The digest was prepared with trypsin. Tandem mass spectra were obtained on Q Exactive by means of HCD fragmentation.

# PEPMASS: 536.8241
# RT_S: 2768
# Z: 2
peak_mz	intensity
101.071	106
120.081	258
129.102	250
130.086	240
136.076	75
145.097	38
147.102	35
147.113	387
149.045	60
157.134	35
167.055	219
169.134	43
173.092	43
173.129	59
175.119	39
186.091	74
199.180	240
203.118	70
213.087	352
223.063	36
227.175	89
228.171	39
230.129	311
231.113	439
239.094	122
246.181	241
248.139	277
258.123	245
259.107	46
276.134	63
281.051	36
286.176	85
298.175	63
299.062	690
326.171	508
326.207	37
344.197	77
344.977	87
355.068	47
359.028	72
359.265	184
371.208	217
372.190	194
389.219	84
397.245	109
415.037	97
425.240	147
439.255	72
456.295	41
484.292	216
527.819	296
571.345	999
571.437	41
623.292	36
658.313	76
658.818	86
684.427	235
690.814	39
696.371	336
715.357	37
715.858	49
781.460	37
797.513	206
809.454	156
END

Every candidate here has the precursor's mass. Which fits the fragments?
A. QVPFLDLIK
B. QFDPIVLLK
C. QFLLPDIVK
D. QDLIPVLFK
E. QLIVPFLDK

QFLLPDIVK, option C.

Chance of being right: 99%
Fragment annotation:
mz,ion
101.071,a1
120.081,F immonium
129.102,y1-H2O
130.086,y1-NH3
147.113,y1
199.180,int(LL-CO)
213.087,int(PD)
227.175,int(LL)
228.171,y2-H2O
246.181,y2
248.139,a2
258.123,b2-H2O
259.107,b2-NH3
276.134,b2
286.176,y5++
326.171,int(LPD)
359.265,y3
371.208,b3-H2O
372.190,b3-NH3
389.219,b3
425.240,int(PDIV)
439.255,int(LLPD)
484.292,b4-H2O
527.819,parent-H2O++
571.345,y5
684.427,y6
696.371,b6-H2O
797.513,y7
809.454,b7-H2O